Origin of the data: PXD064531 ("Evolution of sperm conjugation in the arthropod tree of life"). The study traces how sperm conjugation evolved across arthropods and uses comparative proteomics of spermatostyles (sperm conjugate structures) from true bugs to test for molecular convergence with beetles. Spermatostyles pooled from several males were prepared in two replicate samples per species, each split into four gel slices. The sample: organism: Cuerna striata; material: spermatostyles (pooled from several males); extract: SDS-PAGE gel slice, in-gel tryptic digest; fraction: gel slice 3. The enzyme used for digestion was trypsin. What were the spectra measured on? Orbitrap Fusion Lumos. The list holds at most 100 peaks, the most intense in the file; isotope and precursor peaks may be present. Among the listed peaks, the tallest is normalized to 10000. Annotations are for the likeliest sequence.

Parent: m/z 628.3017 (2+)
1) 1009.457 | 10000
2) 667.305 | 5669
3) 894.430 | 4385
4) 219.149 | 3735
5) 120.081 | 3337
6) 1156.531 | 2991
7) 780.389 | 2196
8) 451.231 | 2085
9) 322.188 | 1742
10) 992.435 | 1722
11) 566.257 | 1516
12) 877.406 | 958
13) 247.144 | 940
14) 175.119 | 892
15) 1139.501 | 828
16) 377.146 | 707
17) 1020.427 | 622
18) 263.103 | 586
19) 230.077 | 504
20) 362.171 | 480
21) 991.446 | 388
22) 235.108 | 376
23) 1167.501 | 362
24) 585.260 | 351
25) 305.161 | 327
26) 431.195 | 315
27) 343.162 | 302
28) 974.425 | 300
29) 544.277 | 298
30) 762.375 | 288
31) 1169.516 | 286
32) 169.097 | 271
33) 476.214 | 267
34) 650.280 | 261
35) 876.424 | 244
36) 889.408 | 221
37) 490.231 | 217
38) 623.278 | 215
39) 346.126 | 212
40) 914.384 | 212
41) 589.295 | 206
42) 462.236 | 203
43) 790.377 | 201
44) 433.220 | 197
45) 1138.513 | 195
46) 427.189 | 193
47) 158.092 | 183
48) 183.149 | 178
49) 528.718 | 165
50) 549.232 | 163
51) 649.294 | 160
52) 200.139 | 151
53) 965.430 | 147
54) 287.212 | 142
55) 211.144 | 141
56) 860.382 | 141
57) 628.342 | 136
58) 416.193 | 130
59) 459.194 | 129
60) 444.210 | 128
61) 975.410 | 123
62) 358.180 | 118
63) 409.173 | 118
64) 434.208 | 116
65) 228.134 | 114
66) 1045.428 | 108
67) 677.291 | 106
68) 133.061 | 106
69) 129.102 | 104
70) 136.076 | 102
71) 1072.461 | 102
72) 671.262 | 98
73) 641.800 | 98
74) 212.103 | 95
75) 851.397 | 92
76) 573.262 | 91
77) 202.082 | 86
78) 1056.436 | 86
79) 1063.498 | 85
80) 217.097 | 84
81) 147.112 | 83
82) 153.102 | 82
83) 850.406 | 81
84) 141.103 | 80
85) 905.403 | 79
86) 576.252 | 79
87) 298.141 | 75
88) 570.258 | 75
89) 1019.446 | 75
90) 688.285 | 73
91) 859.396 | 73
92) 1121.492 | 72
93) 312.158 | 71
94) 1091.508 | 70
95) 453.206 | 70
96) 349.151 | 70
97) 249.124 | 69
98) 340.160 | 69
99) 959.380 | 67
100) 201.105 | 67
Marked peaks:
- 175.119: y1+ +R
- 322.188: y2+ +F
- 451.231: y3+ +E
- 566.257: y4+ +D
- 667.305: y5+ +T
- 780.389: y6+ +L
- 894.430: y7+ +N
- 1009.457: y8+ +D
- 1156.531: y9+ +F
- 247.144: b2+ +VF
- 362.171: b3+ +D
- 476.214: b4+ +N
- 589.295: b5+ +L
- 158.092: y1-NH3+
- 305.161: y2-NH3+
- 433.220: y3-H2O+
- 434.208: y3-NH3+
- 549.232: y4-NH3+
- 649.294: y5-H2O+
- 650.280: y5-NH3+
- 762.375: y6-H2O+
- 876.424: y7-H2O+
- 877.406: y7-NH3+
- 991.446: y8-H2O+
- 992.435: y8-NH3+
- 1138.513: y9-H2O+
- 1139.501: y9-NH3+
- 570.258: y9-NH3++
- 219.149: a2+
- 200.139: int(NL-CO)
- 202.082: int(DN-CO)
- 228.134: int(NL)
- 230.077: int(DN)
- 235.108: int(FD-CO)
- 263.103: int(FD)
- 343.162: int(DNL)
- 346.126: int(TDE)
- 377.146: int(FDN)
- 444.210: int(DNLT)
- 490.231: int(FDNL)
- 120.081: Imm-F
Top candidate: VFDNLTDEFR (firm, 99%)
Mods: none
Calculated mass: 1254.5881 Da
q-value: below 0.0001
Protein: Uncharacterized protein (g.27274, A0A1B6FCZ9)
Residues: 89-98
Residues the ladder does not order: none